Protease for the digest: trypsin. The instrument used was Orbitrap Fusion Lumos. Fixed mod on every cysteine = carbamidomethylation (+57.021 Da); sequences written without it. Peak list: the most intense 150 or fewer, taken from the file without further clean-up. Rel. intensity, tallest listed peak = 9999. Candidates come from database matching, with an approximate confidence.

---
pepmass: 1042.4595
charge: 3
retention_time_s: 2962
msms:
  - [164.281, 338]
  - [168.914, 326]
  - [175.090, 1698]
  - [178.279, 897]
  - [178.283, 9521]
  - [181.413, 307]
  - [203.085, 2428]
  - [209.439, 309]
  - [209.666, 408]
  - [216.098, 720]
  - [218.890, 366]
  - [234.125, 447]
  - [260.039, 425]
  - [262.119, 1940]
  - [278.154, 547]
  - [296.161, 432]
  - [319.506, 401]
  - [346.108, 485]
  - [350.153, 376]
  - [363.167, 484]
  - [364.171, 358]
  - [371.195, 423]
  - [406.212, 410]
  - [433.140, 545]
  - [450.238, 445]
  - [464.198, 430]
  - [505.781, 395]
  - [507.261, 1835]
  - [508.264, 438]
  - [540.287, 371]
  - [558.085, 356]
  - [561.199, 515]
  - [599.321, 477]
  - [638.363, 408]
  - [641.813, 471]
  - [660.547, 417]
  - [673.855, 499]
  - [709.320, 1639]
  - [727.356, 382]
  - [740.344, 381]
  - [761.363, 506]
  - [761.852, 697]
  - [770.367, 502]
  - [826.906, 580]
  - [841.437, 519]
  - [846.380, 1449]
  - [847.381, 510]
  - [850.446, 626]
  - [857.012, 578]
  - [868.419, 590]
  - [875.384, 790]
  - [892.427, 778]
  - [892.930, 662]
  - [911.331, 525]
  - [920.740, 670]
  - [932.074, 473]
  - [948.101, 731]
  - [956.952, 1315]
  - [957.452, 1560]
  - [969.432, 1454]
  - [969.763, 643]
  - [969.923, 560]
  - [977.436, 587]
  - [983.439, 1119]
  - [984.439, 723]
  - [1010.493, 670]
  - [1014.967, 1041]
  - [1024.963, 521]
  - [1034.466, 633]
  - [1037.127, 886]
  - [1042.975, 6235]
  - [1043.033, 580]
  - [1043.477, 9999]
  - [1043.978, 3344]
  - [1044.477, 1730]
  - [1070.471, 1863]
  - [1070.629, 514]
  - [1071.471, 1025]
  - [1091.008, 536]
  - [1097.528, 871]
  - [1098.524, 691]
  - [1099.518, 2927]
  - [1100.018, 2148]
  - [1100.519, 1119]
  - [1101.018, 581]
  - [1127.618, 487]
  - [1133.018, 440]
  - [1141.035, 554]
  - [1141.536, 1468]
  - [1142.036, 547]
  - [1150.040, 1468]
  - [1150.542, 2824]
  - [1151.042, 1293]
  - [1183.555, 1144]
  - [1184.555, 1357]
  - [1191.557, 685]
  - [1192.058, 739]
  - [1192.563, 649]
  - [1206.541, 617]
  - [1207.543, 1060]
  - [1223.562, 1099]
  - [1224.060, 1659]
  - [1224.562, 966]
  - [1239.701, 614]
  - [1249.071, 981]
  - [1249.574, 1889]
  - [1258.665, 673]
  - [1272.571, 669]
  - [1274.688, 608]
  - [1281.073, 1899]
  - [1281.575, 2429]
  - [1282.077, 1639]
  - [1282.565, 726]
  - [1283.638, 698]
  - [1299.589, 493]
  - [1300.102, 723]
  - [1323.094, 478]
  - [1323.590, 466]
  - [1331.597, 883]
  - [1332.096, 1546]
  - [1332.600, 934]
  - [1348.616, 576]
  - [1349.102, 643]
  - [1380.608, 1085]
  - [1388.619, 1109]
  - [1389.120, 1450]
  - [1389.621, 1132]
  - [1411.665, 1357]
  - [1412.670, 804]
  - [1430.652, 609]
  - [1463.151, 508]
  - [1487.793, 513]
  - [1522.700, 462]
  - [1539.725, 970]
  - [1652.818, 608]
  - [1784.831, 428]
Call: AMFNTDM[Oxidation]TIGDEMLQEVLSHHSDTQMK (confidence 99%)
Elemental formula: C129H205N35O47S4
Precursor error: -1.4 ppm
Intensity explained: 53%
Cleavages seen: 21 of 26
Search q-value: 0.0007
Neutral mass: 3124.357 Da
Annotation: 1099.52 [y19(2+)]; 1150.54 [y20(2+) M+1]; 1281.58 [y22(2+) M+1]; 203.09 [b2]; 1100.02 [y19(2+) M+1]; 262.12 [int(FN)]; 1281.07 [y22(2+)]; 1249.57 [y22-CH4SO(2+) M+1]; 1070.47 [y9]; 507.26 [y4]; 175.09 [a2]; 1224.06 [y21(2+) M+1]; 709.32 [y6]; 1282.08 [y22(2+) M+2]; 957.45 [y16(2+) M+1]; 1332.10 [y23(2+) M+1]; 1141.54 [y20-NH3(2+)]; 1150.04 [y20(2+)]; 1389.12 [y24(2+) M+1]; 846.38 [y7]; 1184.56 [y10 M+1]; 1411.67 [y12]; 956.95 [y16(2+)]; 1151.04 [y20(2+) M+2]; 1183.56 [y10]; 1389.62 [y24(2+) M+2]; 983.44 [y8]; 1100.52 [y19(2+) M+2]; 1388.62 [y24(2+)]; 1223.56 [y21(2+)]; 1071.47 [y9 M+1]; 1249.07 [y22-CH4SO(2+)]; 1539.73 [y13]; 1224.56 [y21(2+) M+2]; 1332.60 [y23(2+) M+2]; 1331.60 [y23(2+)]; 1412.67 [y12 M+1]; 892.43 [y15(2+)]; 1192.06 [y21-CH4SO(2+) M+1]; 984.44 [y8 M+1]; 216.10 [int(NT)]; 761.85 [y13-NH3(2+)]; 1191.56 [y21-CH4SO(2+)]; 892.93 [y15(2+) M+1]; 1192.56 [y21-CH4SO(2+) M+2]; 1034.47 [y18-NH3(2+)]; 1652.82 [y14]; 977.44 [b9-CH4SO]; 1101.02 [y19(2+) M+3]; 826.91 [y14(2+)]; 1141.04 [y20-H2O(2+)]; 1142.04 [y20-NH3(2+) M+1]; 278.15 [y2]; 433.14 [int(GDEM)]; 1091.01 [y19-NH3(2+)]; 911.33 [b8-NH3]; 847.38 [y7 M+1]; 761.36 [y13-H2O(2+)]; 770.37 [y13(2+)]; 363.17 [int(FNT)]; 1323.09 [y23-NH3(2+)]; 641.81 [y11(2+)]; 1323.59 [y23-NH3(2+) M+1]; 1522.70 [y13-NH3]; 234.13 [int(FN-CO)]; 508.26 [y4 M+1]; 464.20 [b4]; 371.20 [int(LQE)]; 406.21 [y3]; 350.15 [b3]